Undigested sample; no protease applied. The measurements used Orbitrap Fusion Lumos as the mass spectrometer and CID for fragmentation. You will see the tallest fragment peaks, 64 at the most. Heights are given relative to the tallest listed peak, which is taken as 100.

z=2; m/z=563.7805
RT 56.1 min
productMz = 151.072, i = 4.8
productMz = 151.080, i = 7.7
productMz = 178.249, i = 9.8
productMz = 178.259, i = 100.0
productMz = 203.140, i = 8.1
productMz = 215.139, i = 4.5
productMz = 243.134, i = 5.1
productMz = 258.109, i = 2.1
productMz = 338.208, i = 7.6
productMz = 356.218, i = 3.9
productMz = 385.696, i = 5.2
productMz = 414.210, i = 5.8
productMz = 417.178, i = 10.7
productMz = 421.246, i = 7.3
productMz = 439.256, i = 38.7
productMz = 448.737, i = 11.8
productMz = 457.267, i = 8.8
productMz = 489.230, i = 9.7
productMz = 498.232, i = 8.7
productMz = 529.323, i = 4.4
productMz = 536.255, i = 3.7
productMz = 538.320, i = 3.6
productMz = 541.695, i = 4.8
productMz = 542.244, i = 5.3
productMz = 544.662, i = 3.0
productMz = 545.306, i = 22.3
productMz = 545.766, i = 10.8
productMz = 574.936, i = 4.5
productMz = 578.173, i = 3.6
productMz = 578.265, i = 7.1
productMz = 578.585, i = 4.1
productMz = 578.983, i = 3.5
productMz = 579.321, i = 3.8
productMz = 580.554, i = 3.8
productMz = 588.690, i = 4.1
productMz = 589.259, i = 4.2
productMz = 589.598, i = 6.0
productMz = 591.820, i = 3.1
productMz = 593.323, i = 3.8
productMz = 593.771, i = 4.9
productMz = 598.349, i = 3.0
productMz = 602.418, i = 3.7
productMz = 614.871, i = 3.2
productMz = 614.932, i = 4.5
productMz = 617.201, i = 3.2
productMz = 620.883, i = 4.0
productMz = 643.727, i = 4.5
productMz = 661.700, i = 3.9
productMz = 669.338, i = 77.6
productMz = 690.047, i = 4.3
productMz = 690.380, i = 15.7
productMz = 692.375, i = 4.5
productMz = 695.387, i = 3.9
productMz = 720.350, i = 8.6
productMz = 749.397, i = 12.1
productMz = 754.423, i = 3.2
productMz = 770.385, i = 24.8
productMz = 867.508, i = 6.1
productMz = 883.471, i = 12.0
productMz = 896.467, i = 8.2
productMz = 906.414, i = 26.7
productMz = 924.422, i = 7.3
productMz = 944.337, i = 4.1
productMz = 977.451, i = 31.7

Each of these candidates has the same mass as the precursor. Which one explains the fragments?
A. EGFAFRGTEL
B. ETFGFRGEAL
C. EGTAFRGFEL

B - ETFGFRGEAL.

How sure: 0.99
Peak assignments: 977.451 b9-18, 906.414 b8-18, 545.306 y5, 749.397 y7, 448.737 y8(2+), 417.178 b4-18, 489.230 b9-18(2+), 498.232 b9(2+), 720.350 b6-18, 896.467 y8, 203.140 y2, 924.422 b8, 414.210 int. RGEA, 692.375 y6, 258.109 int. GEA
Likely also present: EIITPYRSF, charge 2, m/z 563.30; its peaks: 243.134 b2, 356.218 b3, 457.267 b4, 669.338 y5, 770.385 y6, 883.471 y7